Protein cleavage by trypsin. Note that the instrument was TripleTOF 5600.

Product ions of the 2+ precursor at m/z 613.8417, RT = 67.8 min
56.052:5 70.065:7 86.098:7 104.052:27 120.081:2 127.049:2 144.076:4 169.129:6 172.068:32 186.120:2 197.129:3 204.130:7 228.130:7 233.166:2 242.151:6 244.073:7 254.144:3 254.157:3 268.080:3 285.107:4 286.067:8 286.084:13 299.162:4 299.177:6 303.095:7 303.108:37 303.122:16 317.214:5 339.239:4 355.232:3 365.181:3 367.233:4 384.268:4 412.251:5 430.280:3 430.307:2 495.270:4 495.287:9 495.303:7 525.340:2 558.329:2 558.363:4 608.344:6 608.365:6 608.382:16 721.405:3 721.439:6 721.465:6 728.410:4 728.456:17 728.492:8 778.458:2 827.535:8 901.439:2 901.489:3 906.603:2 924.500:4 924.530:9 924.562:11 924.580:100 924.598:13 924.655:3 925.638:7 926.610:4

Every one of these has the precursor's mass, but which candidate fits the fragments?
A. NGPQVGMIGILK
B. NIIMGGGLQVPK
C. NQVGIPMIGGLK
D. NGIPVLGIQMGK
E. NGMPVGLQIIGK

NGMPVGLQIIGK, option E. Ion matches (b and y): 2 for A, 1 for B, 1 for C, 2 for D and 9 for E.

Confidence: confident, 99%
What each peak is: imm. P = 70.065, imm. L/I = 86.098, imm. M = 104.052, a2 = 144.076, internal-PV-CO = 169.129, b2 = 172.068, y2-H2O = 186.120, internal-PV = 197.129, y2 = 204.130, internal-LQ = 242.151, internal-PVG = 254.144, b3-H2O = 285.107, b3-NH3 = 286.084, b3 = 303.108, y3 = 317.214, internal-LQI = 355.232, internal-PVGL = 367.233, internal-GLQI = 412.251, y4 = 430.307, internal-PVGLQ = 495.287, y5 = 558.363, internal-PVGLQI = 608.365, y7 = 728.456, y8 = 827.535, y9 = 924.580